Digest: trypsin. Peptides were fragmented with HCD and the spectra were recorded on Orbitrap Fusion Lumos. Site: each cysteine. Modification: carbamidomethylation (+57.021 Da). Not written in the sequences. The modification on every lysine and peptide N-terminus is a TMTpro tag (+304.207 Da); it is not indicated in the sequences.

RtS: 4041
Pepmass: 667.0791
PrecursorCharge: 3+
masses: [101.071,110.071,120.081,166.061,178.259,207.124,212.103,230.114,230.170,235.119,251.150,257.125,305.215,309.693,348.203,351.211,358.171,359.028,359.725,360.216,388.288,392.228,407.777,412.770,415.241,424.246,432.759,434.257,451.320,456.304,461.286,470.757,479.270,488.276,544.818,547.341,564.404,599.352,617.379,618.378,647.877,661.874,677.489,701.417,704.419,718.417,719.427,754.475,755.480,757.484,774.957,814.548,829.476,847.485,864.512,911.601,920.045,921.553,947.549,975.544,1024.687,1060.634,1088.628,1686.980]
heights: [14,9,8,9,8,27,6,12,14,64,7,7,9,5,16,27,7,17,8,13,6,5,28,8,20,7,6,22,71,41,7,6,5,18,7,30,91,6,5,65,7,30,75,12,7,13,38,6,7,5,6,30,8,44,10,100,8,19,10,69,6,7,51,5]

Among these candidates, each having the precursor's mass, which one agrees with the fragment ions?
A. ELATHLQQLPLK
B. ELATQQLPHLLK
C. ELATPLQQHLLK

B, peptide ELATQQLPHLLK.

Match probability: 99%
Annotation: 451.320 y1; 564.404 y2; 677.489 y3; 814.548 y4; 407.777 y4 2+; 911.601 y5; 456.304 y5 2+; 1024.687 y6; 461.286 y9 3+; 434.257 b1; 547.341 b2; 618.378 b3; 719.427 b4; 847.485 b5; 975.544 b6; 1088.628 b7; 661.874 b9 2+; 718.417 b10 2+; 774.957 b11 2+; 701.417 b4-H2O; 829.476 b5-H2O; 947.549 a6; 1060.634 a7; 207.124 internal PH-CO; 212.103 internal TQ-H2O; 230.114 internal TQ; 235.119 internal PH; 251.150 internal HL; 257.125 internal QQ; 348.203 internal LPH; 358.171 internal TQQ; 101.071 Q immonium; 110.071 H immonium; 305.215 whole tag